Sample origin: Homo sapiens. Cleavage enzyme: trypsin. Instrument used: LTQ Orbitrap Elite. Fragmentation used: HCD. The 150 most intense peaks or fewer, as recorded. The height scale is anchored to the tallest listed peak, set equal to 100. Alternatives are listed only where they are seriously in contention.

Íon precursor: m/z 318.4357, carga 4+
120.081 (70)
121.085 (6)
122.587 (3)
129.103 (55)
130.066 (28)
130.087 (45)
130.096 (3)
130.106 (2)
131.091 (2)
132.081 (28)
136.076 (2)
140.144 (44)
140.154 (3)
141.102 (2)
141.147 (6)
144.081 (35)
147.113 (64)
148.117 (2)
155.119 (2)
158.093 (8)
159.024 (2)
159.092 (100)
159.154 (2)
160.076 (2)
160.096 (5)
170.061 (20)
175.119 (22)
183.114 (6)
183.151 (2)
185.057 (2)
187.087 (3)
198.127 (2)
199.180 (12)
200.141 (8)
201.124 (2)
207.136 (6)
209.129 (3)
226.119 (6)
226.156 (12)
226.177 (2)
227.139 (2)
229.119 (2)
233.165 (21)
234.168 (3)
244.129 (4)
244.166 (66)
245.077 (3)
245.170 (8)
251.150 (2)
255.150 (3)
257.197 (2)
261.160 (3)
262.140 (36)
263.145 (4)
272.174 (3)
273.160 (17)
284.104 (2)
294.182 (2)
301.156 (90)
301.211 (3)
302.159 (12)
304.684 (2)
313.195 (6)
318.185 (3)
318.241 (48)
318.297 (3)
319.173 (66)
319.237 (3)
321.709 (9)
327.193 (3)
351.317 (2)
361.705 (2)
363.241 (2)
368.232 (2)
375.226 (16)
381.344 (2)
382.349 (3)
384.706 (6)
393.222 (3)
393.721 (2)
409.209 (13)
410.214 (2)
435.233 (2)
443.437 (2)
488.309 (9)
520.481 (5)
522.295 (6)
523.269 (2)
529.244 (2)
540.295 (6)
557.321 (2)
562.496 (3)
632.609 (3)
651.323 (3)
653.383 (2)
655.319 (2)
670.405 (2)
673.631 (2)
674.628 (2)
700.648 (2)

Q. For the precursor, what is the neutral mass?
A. 1269.714 Da, from (m/z − 1.00728) × 4.

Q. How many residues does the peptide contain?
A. 10 amino acid residues.

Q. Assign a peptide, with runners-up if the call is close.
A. KKWNLDELPK (almost certain, 98%)

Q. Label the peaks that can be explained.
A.
- 122.59: y2^2
- 129.10: b2^2
- 130.09: y1-17
- 131.09: y1-17 M+1
- 147.11: y1
- 148.12: y1 M+1
- 159.09: imm(W)
- 160.10: imm(W) M+1
- 226.16: y2-18
- 227.14: y2-17
- 244.17: y2
- 245.17: y2 M+1
- 257.20: b2
- 327.19: b5-17^2
- 384.71: b6-17^2
- 393.22: b6^2
- 393.72: b6^2 M+1
- 529.24: internal WNLD
- 540.30: b4-17
- 557.32: b4
- 653.38: b5-17
- 670.41: b5

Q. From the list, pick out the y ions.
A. y1 and y2.

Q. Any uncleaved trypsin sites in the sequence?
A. 2 missed: after K1 and K2.

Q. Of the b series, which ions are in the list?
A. b2, b4, b5 and b6.

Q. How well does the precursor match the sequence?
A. By calculation the m/z is 318.4343, which means an error of +4.4 ppm.